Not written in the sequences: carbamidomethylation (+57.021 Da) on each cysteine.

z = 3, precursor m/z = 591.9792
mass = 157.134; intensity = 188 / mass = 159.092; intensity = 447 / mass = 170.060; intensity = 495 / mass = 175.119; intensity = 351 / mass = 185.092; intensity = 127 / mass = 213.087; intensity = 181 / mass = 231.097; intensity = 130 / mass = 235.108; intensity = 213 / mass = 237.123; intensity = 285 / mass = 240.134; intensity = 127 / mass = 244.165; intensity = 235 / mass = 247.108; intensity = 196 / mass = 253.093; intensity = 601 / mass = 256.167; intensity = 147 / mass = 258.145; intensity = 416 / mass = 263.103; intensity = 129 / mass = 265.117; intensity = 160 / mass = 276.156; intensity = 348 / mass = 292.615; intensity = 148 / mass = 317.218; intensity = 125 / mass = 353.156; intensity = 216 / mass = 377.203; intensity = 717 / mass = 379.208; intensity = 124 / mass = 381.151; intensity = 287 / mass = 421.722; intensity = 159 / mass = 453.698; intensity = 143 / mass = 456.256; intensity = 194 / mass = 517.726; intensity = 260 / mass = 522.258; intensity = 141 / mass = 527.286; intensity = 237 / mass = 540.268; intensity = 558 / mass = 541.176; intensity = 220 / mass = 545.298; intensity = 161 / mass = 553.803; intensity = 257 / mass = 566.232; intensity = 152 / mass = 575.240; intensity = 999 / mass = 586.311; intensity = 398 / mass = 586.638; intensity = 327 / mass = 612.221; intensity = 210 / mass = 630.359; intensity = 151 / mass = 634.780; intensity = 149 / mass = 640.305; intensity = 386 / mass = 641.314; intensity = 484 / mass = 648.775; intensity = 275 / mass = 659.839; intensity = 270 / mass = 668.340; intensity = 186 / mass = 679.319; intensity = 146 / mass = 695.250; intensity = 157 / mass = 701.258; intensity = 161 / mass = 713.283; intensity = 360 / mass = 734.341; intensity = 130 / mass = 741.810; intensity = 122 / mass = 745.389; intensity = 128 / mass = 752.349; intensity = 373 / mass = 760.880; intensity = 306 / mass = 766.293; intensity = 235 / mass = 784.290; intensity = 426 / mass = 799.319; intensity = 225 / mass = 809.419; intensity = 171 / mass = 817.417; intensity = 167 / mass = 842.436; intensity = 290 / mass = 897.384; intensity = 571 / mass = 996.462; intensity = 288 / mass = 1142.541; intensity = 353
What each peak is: {"y1 +R": 175.119, "y5": 545.298, "y9 2+": 553.803, "y11 2+ +PD": 659.839, "y14 2+ +VAE": 809.419, "b4": 456.256, "b6 +PD": 668.340, "y5-H2O": 527.286, "precursor-NH3 3+": 586.311}
Likeliest peptide: RVAEPDRYEIIAGER [probable]
Formula: C76H124N24O25 | Mass error: -0.7 ppm | Cleavages seen: 5 of 14 | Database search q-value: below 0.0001 | Protein: Exonuclease involved in chromosome partitioning ParB (parB, Q1LHK1) | Location: 80-94
Another precursor seems to contribute: AGDHCATAIHDFEGDQTYTEK, charge 4, m/z 592.26; its peaks: y2 276.156, y3 377.203, b4 381.151, y4 540.268, b6 612.221, y5 641.314, b9 897.384

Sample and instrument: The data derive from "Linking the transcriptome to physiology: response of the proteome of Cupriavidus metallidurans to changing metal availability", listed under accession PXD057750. Taxonomy: Cupriavidus metallidurans CH34. Ultrasonication, ultracentrifugation into soluble and membrane fractions, SP3 digestion with trypsin/Lys-C, C18 cleanup; 180 min nanoLC gradient, Orbitrap Exploris 480 with FAIMS, label-free. Sample details: medium: Tris-buffered mineral salt medium with sodium gluconate. Digestion of the proteins employed trypsin. Acquisition details: instrument Orbitrap Exploris 480, fragmentation HCD.